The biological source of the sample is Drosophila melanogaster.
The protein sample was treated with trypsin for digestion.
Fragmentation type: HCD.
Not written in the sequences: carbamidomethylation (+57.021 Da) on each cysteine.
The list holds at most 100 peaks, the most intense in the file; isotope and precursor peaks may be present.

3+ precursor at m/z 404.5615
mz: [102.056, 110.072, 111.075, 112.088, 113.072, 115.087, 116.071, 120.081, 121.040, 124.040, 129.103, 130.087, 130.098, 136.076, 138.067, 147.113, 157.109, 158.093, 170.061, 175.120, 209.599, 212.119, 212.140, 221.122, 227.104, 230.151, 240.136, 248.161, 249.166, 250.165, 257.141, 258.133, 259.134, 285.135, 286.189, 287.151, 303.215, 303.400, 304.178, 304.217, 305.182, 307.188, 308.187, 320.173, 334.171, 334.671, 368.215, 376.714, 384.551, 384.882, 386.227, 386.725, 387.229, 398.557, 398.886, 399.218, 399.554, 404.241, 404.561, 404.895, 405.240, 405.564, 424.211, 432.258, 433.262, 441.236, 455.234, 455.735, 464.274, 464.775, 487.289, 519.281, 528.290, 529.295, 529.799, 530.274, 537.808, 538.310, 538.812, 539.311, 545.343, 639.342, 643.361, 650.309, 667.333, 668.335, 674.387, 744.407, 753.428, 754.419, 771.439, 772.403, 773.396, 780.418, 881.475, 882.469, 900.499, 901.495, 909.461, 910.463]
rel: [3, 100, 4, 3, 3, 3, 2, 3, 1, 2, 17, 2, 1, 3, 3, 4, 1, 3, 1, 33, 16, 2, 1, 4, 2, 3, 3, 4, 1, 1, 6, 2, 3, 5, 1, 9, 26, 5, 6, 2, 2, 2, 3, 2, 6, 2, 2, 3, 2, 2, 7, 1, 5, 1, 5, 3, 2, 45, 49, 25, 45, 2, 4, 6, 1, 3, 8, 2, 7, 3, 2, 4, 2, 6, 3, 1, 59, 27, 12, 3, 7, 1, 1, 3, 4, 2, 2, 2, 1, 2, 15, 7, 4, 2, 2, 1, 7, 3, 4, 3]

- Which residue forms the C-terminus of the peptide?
  Arginine, R.

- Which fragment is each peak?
  - y1, 175.120
- y2, 303.215
- y3, 432.258
- y4, 545.343
- y5, 674.387
- y6, 771.439
- y6²⁺, 386.227
- y7²⁺, 464.274
- y8²⁺, 537.808
- b2, 285.135
- b3, 441.236
- b3²⁺, 221.122
- b5, 667.333
- b5²⁺, 334.171
- b6, 780.418
- b7, 909.461
- b7²⁺, 455.234
- b8²⁺, 519.281
- y1-H2O, 157.109
- y1-NH3, 158.093
- y2-NH3, 286.189
- y6-H2O, 753.428
- y6-NH3, 754.419
- y8-NH3²⁺, 529.295
- b3-NH3, 424.211
- b3-H2O²⁺, 212.119
- b5-NH3, 650.309
- a2, 257.141
- a5, 639.342
- precursor-H2O³⁺, 398.557
- precursor-NH3³⁺, 398.886
- precursor³⁺, 404.561
- int PE, 227.104
- int FR, 304.178
- int FRPE, 530.274
- imm. E, 102.056
- imm. H, 110.072
- imm. R-NH3, 112.088
- imm. F, 120.081
- imm. H+i, 111.075
- y2+i, 304.217
- int FR+i, 305.182
- b5²⁺+i, 334.671
- y6²⁺+i, 386.725
- precursor-NH3³⁺+i, 399.218
- precursor-NH3³⁺+2i, 399.554
- precursor³⁺+i, 404.895
- y3+i, 433.262
- b7²⁺+i, 455.735
- y7²⁺+i, 464.775
- y8-NH3²⁺+i, 529.799
- y8²⁺+i, 538.310
- y8²⁺+2i, 538.812
- y8²⁺+3i, 539.311
- b5+i, 668.335
- b7+i, 910.463

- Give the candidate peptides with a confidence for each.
  HFRPEIEKR
Reliability: almost certain, 99%

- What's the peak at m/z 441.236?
  Peak m/z 441.236 -> b3: the first 3 residues (HFR), charge 1+.

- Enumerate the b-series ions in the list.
  b2, b3, b5, b6, b7 and b8.